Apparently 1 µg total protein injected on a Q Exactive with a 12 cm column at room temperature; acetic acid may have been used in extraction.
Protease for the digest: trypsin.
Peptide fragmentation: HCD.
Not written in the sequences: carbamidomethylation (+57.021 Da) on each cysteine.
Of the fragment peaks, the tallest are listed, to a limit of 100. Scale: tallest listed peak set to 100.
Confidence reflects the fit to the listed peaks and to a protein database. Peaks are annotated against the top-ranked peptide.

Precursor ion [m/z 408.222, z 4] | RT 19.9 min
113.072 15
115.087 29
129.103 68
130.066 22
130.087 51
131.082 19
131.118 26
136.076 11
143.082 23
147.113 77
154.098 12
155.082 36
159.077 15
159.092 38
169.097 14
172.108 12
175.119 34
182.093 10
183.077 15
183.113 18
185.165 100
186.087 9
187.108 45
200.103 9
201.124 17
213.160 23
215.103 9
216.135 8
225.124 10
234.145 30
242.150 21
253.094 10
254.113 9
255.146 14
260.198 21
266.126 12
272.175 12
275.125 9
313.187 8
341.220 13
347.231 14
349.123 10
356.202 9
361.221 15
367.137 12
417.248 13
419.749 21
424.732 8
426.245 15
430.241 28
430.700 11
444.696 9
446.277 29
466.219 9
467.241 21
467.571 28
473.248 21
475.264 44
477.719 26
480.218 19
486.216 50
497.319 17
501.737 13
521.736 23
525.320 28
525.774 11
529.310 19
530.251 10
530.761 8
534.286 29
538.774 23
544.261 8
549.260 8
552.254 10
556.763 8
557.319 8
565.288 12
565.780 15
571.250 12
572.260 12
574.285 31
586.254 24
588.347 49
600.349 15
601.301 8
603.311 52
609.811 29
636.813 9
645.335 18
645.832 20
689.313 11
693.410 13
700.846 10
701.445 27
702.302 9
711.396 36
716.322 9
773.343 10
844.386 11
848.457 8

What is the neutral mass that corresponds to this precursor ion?
1628.859 Da, i.e. (m/z − 1.00728) × 4.

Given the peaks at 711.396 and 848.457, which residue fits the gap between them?
A residue mass of 137.059, that of histidine (H), matches the observed gap of 137.061.

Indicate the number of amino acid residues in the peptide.
The peptide is 14 residues long.

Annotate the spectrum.
m/z 147.11: y1 +K
m/z 260.20: y2 +L
m/z 446.28: y3 +W
m/z 711.40: y5 +HQ
m/z 356.20: y5²⁺
m/z 848.46: y6 +H
m/z 424.73: y6²⁺
m/z 538.77: y8²⁺ +NN
m/z 609.81: y10²⁺ +AA
m/z 645.34: y11²⁺ +A
m/z 213.16: b2 +VL
m/z 341.22: b3 +Q
m/z 129.10: y1-H2O
m/z 130.09: y1-NH3
m/z 565.78: y9-NH3²⁺
m/z 601.30: y10-NH3²⁺
m/z 636.81: y11-NH3²⁺
m/z 700.85: y12-NH3²⁺
m/z 185.17: a2
m/z 313.19: int(LQA)
m/z 565.29: int(HQWL)
m/z 159.09: imm. W
m/z 645.83: y11²⁺ M+1

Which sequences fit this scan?
VLQAAANNHHQWLK - 99%

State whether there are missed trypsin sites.
No.

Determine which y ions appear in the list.
y1, y2, y3, y5, y6, y8, y10 and y11.

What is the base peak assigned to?
The identity of the m/z 185.165 peak is a2: the first 2 residues (VL), charge 1+, minus CO.